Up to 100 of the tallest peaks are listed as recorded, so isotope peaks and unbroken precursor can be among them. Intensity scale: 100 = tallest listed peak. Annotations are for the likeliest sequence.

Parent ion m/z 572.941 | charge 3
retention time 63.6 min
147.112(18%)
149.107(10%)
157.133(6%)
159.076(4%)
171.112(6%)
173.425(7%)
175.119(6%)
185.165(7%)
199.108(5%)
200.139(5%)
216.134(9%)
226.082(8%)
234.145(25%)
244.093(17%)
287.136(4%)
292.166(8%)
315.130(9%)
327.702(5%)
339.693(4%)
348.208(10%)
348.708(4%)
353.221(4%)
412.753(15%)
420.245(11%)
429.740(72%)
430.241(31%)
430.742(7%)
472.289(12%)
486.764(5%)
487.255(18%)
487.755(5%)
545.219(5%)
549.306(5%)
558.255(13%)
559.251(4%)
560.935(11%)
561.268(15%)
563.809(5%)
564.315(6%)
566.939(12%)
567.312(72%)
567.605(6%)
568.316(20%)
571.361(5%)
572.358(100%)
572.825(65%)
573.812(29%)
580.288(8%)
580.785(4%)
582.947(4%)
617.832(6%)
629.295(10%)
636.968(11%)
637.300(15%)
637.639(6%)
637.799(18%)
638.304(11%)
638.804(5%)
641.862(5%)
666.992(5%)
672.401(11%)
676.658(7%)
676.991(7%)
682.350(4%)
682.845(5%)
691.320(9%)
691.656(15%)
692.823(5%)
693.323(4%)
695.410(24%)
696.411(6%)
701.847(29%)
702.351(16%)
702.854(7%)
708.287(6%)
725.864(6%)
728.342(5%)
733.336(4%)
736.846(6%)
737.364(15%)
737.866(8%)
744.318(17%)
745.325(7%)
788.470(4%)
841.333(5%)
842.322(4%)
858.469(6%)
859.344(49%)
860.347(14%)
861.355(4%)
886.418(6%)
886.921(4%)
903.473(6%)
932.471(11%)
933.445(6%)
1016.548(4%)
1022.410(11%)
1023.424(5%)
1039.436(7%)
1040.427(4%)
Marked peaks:
* 147.112 = y1
* 234.145 = y2
* 420.245 = y4
* 567.312 = y5
* 695.410 = y6
* 348.208 = y6(2+)
* 858.469 = y7
* 429.740 = y7(2+)
* 487.255 = y8(2+)
* 580.288 = y10(2+)
* 637.799 = y11(2+)
* 701.847 = y12(2+)
* 737.364 = y13(2+)
* 244.093 = b2
* 315.130 = b3
* 558.255 = b5
* 629.295 = b6
* 744.318 = b7
* 859.344 = b8
* 1022.410 = b9
* 216.134 = y2-18
* 549.306 = y5-18
* 339.693 = y6-17(2+)
* 226.082 = b2-18
* 841.333 = b8-18
* 842.322 = b8-17
* 733.336 = b13-18(2+)
* 287.136 = a3
* 566.939 = parent-18(3+)
* 200.139 = int. AK
* 292.166 = int. YK
* 348.708 = y6(2+) 13C
* 430.241 = y7(2+) 13C
* 430.742 = y7(2+) 13C2
* 487.755 = y8(2+) 13C
* 568.316 = y5 13C
* 580.785 = y10(2+) 13C
* 638.304 = y11(2+) 13C
* 638.804 = y11(2+) 13C2
* 696.411 = y6 13C
* 702.351 = y12(2+) 13C
* 702.854 = y12(2+) 13C2
* 737.866 = y13(2+) 13C
* 745.325 = b7 13C
* 860.347 = b8 13C
* 861.355 = b8 13C2
Putative peptide: [Formyl]-TNAKDADDYKFSVSK
Conf.: more likely than not, 80%
Could also be: T[Formyl]NAKDADDYKFSVSK, less likely, 5%
Positional isomers that this scan does not fully resolve.
Protein: Cell wall-binding repeat protein (CLOSTASPAR_06705, C0DBP8)
Protein's organism: [Clostridium] asparagiforme

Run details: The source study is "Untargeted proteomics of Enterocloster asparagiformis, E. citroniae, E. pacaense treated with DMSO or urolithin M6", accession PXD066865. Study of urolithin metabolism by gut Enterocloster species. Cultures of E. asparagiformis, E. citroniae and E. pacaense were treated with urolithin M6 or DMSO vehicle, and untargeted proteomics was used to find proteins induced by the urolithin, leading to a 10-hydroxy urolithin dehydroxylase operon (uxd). Sample details: material: cell lysate; treatment: vehicle (DMSO); time: 4 h. The digestion used trypsin. Acquisition instrument: Orbitrap Fusion.